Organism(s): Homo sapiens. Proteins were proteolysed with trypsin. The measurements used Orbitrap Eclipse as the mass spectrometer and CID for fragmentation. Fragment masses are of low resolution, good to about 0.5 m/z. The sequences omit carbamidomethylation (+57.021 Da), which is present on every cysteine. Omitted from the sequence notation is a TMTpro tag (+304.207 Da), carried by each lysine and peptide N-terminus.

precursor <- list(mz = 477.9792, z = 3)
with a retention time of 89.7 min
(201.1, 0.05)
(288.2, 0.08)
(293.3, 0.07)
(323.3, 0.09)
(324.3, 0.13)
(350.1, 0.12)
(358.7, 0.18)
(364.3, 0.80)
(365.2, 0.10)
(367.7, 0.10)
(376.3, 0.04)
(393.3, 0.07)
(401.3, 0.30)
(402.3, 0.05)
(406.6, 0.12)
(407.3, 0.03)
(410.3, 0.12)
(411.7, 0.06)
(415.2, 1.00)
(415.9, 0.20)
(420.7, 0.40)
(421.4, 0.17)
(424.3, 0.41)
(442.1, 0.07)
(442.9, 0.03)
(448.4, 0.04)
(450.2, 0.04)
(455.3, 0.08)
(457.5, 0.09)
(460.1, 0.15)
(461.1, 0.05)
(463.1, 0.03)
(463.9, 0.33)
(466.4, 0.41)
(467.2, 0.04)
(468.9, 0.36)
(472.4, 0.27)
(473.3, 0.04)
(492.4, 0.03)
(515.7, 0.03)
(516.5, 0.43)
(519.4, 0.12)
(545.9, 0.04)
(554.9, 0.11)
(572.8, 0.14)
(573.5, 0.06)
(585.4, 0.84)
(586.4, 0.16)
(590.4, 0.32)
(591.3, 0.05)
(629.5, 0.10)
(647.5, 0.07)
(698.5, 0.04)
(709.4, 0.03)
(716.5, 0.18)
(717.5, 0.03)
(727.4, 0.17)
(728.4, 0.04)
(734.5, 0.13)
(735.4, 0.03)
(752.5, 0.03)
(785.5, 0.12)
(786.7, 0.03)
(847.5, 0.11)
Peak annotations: 288.2 (y2); 401.3 (y3); 201.1 (y3(2+)); 472.4 (y4); 585.4 (y5); 293.3 (y5(2+)); 698.5 (y6); 350.1 (y6(2+)); 785.5 (y7); 393.3 (y7(2+)); 457.5 (y8(2+)); 519.4 (b2); 647.5 (b3); 734.5 (b4); 367.7 (b4(2+)); 847.5 (b5); 424.3 (b5(2+)); 516.5 (b7(2+)); 572.8 (b8(2+)); 629.5 (b9(2+)); 455.3 (y4-NH3); 716.5 (b4-H2O); 415.2 (b5-H2O(2+)); 402.3 (y3 M+1); 473.3 (y4 M+1); 586.4 (y5 M+1); 735.4 (b4 M+1); 786.7 (y7 M+1)
Best candidate: TIQSIIAIIR (near certain)
Modifications: only the fixed ones | Elemental formula: C59[13C]7H119N15[15N]2O17 | Explained intensity: 52% | Backbone bonds with an ion: 8 of 9 | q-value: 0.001 | Measured neutral mass: 1430.916 Da | Termini: one end was not made by the enzyme